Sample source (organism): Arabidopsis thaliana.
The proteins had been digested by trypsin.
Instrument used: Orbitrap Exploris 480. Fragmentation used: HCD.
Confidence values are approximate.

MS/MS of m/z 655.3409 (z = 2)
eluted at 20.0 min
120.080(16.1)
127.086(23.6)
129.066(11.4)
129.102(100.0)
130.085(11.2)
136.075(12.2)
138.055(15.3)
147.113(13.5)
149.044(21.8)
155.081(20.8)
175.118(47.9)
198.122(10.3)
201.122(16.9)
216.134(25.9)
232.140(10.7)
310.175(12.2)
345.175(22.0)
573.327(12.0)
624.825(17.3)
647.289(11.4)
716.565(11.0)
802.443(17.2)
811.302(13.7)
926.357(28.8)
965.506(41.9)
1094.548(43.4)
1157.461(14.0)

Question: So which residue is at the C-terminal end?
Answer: Arginine, symbol R.

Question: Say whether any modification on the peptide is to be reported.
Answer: No reportable modification.

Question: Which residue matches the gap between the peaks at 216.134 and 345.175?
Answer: Taking the difference yields 129.041, in agreement with glutamate (E), residue mass 129.043.

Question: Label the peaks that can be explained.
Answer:
ion	m/z
y1 +R	175.118
y7	802.443
y8 +Y	965.506
y9 +E	1094.548
b2 +SK	216.134
b3 +E	345.175
b2-H2O	198.122
immonium Y	136.075

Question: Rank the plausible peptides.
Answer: SKEYTQGLVER - 99%

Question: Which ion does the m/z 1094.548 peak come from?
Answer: m/z 1094.548 represents y9, namely the last 9 residues (EYTQGLVER), charge 1+.

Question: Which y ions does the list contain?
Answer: y1, y7, y8 and y9.